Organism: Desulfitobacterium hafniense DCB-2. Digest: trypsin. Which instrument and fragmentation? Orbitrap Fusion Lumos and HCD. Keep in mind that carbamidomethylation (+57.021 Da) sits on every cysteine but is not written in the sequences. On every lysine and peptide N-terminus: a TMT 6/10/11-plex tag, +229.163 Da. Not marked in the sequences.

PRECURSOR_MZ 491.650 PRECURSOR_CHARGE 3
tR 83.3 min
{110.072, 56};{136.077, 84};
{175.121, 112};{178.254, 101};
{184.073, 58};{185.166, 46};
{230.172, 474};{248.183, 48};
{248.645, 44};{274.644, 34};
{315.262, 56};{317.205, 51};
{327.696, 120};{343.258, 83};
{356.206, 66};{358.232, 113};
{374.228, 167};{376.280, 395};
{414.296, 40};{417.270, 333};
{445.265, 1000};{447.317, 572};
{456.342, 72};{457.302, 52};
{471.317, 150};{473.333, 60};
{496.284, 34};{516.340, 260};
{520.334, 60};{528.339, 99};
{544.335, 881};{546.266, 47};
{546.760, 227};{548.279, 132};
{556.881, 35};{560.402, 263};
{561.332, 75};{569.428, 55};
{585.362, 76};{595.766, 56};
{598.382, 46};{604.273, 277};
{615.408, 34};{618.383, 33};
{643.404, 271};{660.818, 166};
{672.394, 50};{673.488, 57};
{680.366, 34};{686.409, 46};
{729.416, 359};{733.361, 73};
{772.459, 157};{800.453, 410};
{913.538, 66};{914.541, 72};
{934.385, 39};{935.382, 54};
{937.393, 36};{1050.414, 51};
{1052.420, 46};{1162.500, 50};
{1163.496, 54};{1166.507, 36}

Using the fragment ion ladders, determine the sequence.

Given a precursor m/z of 491.650 and a charge of 3+, the neutral mass equals 1471.928 Da.

y ladder from the C-terminus, baseline water + proton = 19.018:
y1 376.280: +357.262 = K(+229.16)
y2 447.317: +71.037 = A
y3 560.402: +113.085 = L/I
y4 673.488: +113.086 = L/I
What remains between the final y ion and the whole peptide (MH+)? 799.45 = an unassigned stretch

Reading the b ions from the N-terminus, with a proton (1.007) as the start:
b 358.232: +357.225 = possibly Q, or A + G, after taking off the terminal +229.16 (order not shown)
b 471.317: +113.085 = L/I
b 528.339: +57.022 = G
b 585.362: +57.023 = G
b 672.394: +87.032 = S
b 729.416: +57.022 = G
b 800.453: +71.037 = A
b 913.538: +113.085 = L/I
(MH+ - H2O) less the final b ion: 541.39 = an unassigned stretch

These steps get as far as <gap 357.225>LGGSGALLAK, leaving the gaps open. Mass does not tell L from I, so L stands for either.

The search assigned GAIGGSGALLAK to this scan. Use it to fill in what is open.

357.225: (tmt)-GA, 357.222 by calculation
Whole peptide: calculated 1471.913 Da, measured 1471.928.

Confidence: 0.99
Fragment annotation:
447.317	y2
230.172	intact tag
800.453	b8
376.280	y1
729.416	b7
560.402	y3
772.459	a8
471.317	b3
358.232	b2
528.339	b4
585.362	b5
914.541	b9 iso1
913.538	b9
673.488	y4
672.394	b6